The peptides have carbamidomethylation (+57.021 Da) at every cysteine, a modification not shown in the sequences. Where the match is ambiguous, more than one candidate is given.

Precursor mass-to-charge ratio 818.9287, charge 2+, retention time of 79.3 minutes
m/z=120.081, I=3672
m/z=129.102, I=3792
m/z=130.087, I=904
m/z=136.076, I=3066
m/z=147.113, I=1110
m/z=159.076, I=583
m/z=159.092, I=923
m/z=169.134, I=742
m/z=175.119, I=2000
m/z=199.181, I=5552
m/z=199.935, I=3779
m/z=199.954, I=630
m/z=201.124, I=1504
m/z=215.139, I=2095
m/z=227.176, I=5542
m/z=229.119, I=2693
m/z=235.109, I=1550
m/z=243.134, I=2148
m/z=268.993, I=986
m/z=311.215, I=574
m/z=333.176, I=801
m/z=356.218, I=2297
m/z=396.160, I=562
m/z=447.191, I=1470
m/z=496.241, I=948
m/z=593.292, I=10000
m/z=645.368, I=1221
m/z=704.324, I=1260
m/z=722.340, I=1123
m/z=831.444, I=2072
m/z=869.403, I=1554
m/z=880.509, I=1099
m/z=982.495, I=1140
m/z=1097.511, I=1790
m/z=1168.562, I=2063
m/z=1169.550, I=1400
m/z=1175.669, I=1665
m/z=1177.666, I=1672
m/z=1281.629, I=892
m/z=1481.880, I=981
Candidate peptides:
1) LLELADLFEPYGEK (prob. 99%)
Modifications: none
Molecular formula: C77H117N15O24
Theoretical neutral mass: 1635.8396 Da
Precursor error: +2.0 ppm
Explained intensity: 72%
Neutral mass: 1635.843 Da
Fragment matches:
120.081  imm. F
129.102  y1-H2O
130.087  y1-NH3
136.076  imm. Y
147.113  y1
199.181  a2
201.124  int DL-CO
215.139  int LE-CO
227.176  b2
229.119  int DL
243.134  int LE
333.176  y3
356.218  b3
447.191  int EPYG
496.241  y4
593.292  y5
704.324  y6-H2O
722.340  y6
869.403  y7
982.495  y8
1097.511  y9
1168.562  y10
1281.629  y11

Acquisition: Sample conditions: organism: Treponema phagedenis; material: cell pellet. The peptides come from proteins digested with trypsin. Note that the instrument was Q Exactive.